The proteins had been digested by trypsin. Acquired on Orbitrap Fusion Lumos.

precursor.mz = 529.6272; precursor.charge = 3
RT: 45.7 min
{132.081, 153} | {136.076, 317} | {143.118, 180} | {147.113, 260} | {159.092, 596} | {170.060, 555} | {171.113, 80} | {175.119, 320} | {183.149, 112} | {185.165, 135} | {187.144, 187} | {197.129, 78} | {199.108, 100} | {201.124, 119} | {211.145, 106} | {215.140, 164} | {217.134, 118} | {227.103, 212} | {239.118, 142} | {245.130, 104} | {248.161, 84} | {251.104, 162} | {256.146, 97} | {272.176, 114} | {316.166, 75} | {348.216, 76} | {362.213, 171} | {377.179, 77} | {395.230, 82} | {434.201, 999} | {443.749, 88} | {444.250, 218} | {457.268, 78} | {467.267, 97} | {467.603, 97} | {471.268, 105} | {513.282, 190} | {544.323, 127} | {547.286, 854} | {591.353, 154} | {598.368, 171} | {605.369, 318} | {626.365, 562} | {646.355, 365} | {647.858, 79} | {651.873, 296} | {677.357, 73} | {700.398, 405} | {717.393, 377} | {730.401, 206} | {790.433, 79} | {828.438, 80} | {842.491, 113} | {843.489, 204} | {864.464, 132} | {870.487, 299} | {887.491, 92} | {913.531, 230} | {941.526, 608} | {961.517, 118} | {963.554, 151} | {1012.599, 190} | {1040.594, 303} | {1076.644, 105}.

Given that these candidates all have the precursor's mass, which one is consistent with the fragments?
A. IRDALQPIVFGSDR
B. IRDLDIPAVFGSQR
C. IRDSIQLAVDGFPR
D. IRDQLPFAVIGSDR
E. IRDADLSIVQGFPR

Answer: D
Matches among the b and y ions: 3 for A, 1 for B, 2 for C, 15 for D and 2 for E.

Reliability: 99%
Fragment assignments:
* 143.118 = AV-CO internal
* 171.113 = AV internal
* 175.119 = y(1)
* 183.149 = LP-CO internal
* 211.145 = LP internal
* 217.134 = PF-CO internal
* 245.130 = PF internal
* 316.166 = PFA internal
* 362.213 = b(6) 2+
* 377.179 = y(3)
* 434.201 = y(4)
* 471.268 = b(8) 2+
* 513.282 = b(4)
* 547.286 = y(5)
* 598.368 = a(5)
* 626.365 = b(5)
* 646.355 = y(6)
* 717.393 = y(7)
* 842.491 = a(7)
* 864.464 = y(8)
* 870.487 = b(7)
* 913.531 = a(8)
* 941.526 = b(8)
* 961.517 = y(9)
* 1012.599 = a(9)
* 1040.594 = b(9)